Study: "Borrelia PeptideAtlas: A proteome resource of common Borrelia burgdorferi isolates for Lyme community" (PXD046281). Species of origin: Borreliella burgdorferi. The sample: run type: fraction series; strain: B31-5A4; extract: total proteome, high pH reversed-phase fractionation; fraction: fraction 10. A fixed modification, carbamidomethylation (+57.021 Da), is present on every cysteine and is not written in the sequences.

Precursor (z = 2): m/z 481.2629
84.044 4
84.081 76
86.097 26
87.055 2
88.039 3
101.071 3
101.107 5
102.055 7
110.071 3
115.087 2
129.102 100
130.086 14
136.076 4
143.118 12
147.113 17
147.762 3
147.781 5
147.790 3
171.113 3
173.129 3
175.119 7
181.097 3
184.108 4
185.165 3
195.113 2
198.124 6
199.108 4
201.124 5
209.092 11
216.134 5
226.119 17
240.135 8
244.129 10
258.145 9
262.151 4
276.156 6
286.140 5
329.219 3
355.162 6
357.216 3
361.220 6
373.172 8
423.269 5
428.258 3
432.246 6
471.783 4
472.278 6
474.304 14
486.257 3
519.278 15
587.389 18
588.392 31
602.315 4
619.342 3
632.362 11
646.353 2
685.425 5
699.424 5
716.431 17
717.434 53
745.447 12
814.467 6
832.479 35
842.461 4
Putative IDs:
1. [Acetyl]-SKIDTVEK: 95%
2. [Acetyl]-SKDITVEK: 5%
These differ by one swap of neighbours.
Modified residues: acetylation on the N-terminus
Molecular formula: C41H72N10O16
Precursor mass error: -1.6 ppm
Intensity explained: 46%
Cleavages seen: 5 of 7
Order not fixed by the main ion series: I3-D4, T5-V6
Peak identities, assuming the first:
* 84.04 = E-H2O immonium
* 84.08 = K-NH3 immonium
* 86.10 = L/I immonium
* 88.04 = D immonium
* 101.11 = K immonium
* 102.06 = a1
* 129.10 = y1-H2O
* 130.09 = y1-NH3
* 147.11 = y1
* 240.14 = b2-H2O
* 258.15 = b2
* 276.16 = y2
* 357.22 = y3-H2O
* 486.26 = b4
* 814.47 = y7-H2O
* 832.48 = y7